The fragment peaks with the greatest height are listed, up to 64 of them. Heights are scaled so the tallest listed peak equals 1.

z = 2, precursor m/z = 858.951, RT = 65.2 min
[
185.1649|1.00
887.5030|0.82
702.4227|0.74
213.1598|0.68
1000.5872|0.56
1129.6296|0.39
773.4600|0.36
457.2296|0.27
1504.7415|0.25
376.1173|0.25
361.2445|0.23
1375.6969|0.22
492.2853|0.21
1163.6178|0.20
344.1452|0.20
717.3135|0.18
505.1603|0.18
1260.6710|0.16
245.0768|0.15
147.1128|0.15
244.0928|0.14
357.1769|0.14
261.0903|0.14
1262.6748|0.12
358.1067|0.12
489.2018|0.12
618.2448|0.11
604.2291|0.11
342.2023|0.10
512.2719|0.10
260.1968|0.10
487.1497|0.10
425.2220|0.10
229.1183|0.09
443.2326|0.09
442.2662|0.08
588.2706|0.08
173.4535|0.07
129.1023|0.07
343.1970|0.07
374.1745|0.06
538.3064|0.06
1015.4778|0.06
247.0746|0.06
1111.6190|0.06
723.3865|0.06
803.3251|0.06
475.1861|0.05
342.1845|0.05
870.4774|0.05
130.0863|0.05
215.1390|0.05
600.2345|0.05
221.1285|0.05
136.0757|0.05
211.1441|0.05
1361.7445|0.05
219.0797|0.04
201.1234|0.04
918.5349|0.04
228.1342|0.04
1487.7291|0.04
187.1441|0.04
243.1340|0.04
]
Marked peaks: y1 147.1128; y2 260.1968; y3 361.2445; y4 492.2853; y6 702.4227; y7 773.4600; y8 887.5030; y9 1000.5872; y10 1129.6296; y11 1260.6710; y12 1375.6969; y13 1504.7415; b2 213.1598; b3 342.2023; b4 457.2296; b5 588.2706; b6 717.3135; b9 1015.4778; y1-H2O 129.1023; y1-NH3 130.0863; y8-NH3 870.4774; y10-H2O 1111.6190; a2 185.1649; internal TI-CO 187.1441; internal VE-CO 201.1234; internal PI 211.1441; internal TI 215.1390; internal DM-CO 219.0797; internal IN 228.1342; internal VE 229.1183; internal EI 243.1340; internal ED 245.0768; internal DM 247.0746; internal ME 261.0903; internal PIM 342.1845; internal VED 344.1452; internal EIN 357.1769; internal EDM-H2O 358.1067; internal MEI 374.1745; internal EDM 376.1173; internal PIMT 443.2326; internal VEDM 475.1861; internal DMEI 489.2018; internal EDME 505.1603
Possible peptides:
1. IVEDMEINAPIMTIK (0.99)
Elemental formula: C75H129N17O24S2
Monoisotopic mass: 1715.8838 Da
Intensity explained: 84%
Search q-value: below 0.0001
Taxon: Sulfurospirillum multivorans
Observed mass: 1715.887 Da
Order not shown by the fragments: I1-V2, P10-I11

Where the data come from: The study covers Sulfurospirillum multivorans and Sulfurospirillum cavolei NBRC 109482. Recorded for this sample: material: cells; extract: crude extract, short SDS gel cleanup. The digestion used trypsin. The instrument in this experiment was Orbitrap Fusion; ions were fragmented by HCD.